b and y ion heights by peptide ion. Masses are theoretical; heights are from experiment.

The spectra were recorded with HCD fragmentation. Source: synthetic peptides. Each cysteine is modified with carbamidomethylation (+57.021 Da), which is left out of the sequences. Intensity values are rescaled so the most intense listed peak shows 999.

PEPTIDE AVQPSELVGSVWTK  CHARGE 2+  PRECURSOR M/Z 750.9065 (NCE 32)
147.113:117 (y1),
171.113:450 (b2),
248.160:245 (y2),
299.171:308 (b3),
396.224:7 (b4),
434.240:246 (y3),
533.308:91 (y4),
601.824:153 (y11^2),
620.340:104 (y5),
665.854:7 (y12^2),
677.362:614 (y6),
776.430:367 (y7),
824.451:4 (b8),
881.473:5 (b9),
889.514:191 (y8),
1018.557:79 (y9),
1105.589:131 (y10),
1202.642:999 (y11),
1330.700:14 (y12)

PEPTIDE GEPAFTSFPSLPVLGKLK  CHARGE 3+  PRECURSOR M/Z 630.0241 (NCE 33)
147.113:71 (y1),
187.071:195 (b2),
260.197:52 (y2),
279.702:7 (y5^2),
284.124:36 (b3),
355.161:29 (b4),
377.763:661 (y7^2),
388.292:15 (y3),
434.305:50 (y8^2),
445.313:180 (y4),
502.230:37 (b5),
526.347:249 (y10^2),
558.397:307 (y5),
599.882:56 (y11^2),
603.277:14 (b6),
643.398:20 (y12^2),
657.466:121 (y6),
690.309:6 (b7),
693.921:57 (y13^2),
754.519:999 (y7),
767.456:100 (y14^2),
802.974:37 (y15^2),
837.378:19 (b8),
851.501:130 (y16^2),
867.603:55 (y8),
954.635:80 (y9),
1051.687:374 (y10),
1198.756:36 (y11),
1285.788:43 (y12),
1386.836:16 (y13)

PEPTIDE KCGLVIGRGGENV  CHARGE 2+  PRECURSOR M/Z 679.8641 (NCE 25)
118.086:30 (y1),
232.129:149 (y2),
289.133:500 (b2),
346.154:74 (b3),
442.760:31 (b8^2),
459.238:304 (b4),
475.215:54 (y5),
499.782:20 (b10^2),
558.307:461 (b5),
564.303:356 (b11^2),
615.817:507 (y12^2),
621.325:606 (b12^2),
631.316:63 (y6),
688.337:999 (y7),
728.412:48 (b7),
801.421:914 (y8),
884.513:63 (b8),
900.490:754 (y9),
1013.574:137 (y10),
1070.595:804 (y11),
1127.599:53 (b11),
1230.626:931 (y12)

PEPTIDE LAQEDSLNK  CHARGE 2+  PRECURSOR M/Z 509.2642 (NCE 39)
147.113:370 (y1),
185.128:598 (b2),
261.156:999 (y2),
313.187:100 (b3),
374.240:187 (y3),
417.204:58 (y7^2),
442.230:29 (b4),
461.272:614 (y4),
576.299:503 (y5),
705.341:643 (y6),
833.400:388 (y7),
904.437:591 (y8)

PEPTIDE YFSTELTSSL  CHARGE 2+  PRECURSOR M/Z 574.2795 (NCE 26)
132.102:262 (y1),
219.134:753 (y2),
311.139:999 (b2),
398.171:154 (b3),
407.214:45 (y4),
520.298:47 (y5),
628.261:67 (b5),
837.420:113 (y8),
929.425:67 (b8)

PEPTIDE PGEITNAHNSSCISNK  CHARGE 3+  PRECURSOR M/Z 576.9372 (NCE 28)
147.113:74 (y1),
155.081:225 (b2),
261.156:85 (y2),
284.124:304 (b3),
348.188:132 (y3),
397.208:170 (b4),
410.701:229 (b8^2),
461.272:32 (y4),
467.723:190 (b9^2),
498.256:28 (b5),
511.239:74 (b10^2),
523.738:183 (y9^2),
554.755:36 (b11^2),
559.256:91 (y10^2),
612.299:39 (b6),
616.278:89 (y11^2),
621.302:60 (y5),
634.770:111 (b12^2),
666.802:387 (y12^2),
683.336:70 (b7),
691.312:46 (b13^2),
708.334:72 (y6),
723.344:329 (y13^2),
734.828:52 (b14^2),
787.865:307 (y14^2),
791.849:35 (b15^2),
795.367:155 (y7),
816.376:999 (y15^2),
820.395:29 (b8),
909.409:220 (y8),
1046.468:43 (y9),
1117.505:16 (y10),
1231.548:9 (y11)

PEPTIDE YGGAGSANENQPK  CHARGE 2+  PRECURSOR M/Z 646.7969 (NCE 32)
147.113:39 (y1),
221.092:364 (b2),
244.166:551 (y2),
278.114:824 (b3),
349.151:113 (b4),
372.224:59 (y3),
400.698:18 (y7^2),
406.172:33 (b5),
444.215:24 (y8^2),
472.725:15 (y9^2),
486.267:205 (y4),
493.204:15 (b6),
508.244:28 (y10^2),
536.755:41 (y11^2),
564.241:11 (b7),
565.265:31 (y12^2),
615.310:172 (y5),
678.284:11 (b8),
729.353:412 (y6),
800.390:470 (y7),
807.327:20 (b9),
887.422:379 (y8),
921.370:12 (b10),
944.443:999 (y9),
1015.480:170 (y10),
1049.428:37 (b11),
1072.502:220 (y11),
1129.523:347 (y12)

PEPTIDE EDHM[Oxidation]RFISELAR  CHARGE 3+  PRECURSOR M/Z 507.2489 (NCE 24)
175.119:83 (y1),
245.077:28 (b2),
246.156:19 (y2),
343.140:31 (b5^2),
359.240:105 (y3),
382.136:64 (b3),
416.674:202 (b6^2),
473.216:208 (b7^2),
488.283:142 (y4),
496.288:145 (y8^2),
569.805:321 (y9^2),
575.315:999 (y5),
581.253:59 (b9^2),
638.335:230 (y10^2),
688.399:140 (y6),
695.848:24 (y11^2),
835.467:27 (y7)